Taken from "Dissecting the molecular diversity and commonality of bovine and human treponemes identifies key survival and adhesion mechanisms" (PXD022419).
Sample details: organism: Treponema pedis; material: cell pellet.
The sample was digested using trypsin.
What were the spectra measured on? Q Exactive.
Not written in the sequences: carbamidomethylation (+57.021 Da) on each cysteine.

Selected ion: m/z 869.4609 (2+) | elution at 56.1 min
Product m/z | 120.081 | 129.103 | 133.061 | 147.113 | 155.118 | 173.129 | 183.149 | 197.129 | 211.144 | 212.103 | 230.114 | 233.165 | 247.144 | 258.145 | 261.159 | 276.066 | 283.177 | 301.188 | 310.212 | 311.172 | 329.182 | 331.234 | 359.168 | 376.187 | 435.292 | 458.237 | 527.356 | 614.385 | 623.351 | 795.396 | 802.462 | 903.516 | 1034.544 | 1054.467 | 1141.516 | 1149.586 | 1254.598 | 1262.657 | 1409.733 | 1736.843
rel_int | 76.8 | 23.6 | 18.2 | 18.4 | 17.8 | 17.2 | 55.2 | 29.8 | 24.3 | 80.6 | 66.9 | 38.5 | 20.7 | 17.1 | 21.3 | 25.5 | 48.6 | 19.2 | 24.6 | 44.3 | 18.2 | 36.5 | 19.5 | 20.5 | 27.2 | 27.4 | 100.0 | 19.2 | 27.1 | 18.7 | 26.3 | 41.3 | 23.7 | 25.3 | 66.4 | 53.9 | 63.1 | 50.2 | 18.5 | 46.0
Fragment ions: 147.113 [y1 +K], 331.234 [y3 +LA], 527.356 [y5 +PV], 614.385 [y6 +S], 802.462 [y8 +TS], 903.516 [y9 +T], 1034.544 [y10 +M], 1149.586 [y11 +D], 1262.657 [y12 +I], 1409.733 [y13 +F], 230.114 [b3 +AGT], 329.182 [b4 +V], 129.103 [y1-H2O], 212.103 [b3-H2O], 311.172 [b4-H2O], 458.237 [b5-H2O], 301.188 [a4], 197.129 [PV internal], 233.165 [FI-CO internal], 247.144 [VF internal], 258.145 [GTV internal], 261.159 [FI internal], 310.212 [PVL internal], 376.187 [FID internal], 120.081 [F immonium]
Candidate sequences:
1. AGTVFIDMTTSSPVLAK (very high, 99%)
Formula: C77H128N18O25S | Calculated monoisotopic mass: 1736.9019 Da | Mass error: +3.1 ppm | Share of listed intensity explained: 65% | Bonds covered: 11 of 16 | From protein: 3-hydroxyacid dehydrogenase (TPE_2051, S5ZW25) | Residues the ladder does not order: A1-T3, T10-S11, P13-V14, L15-A16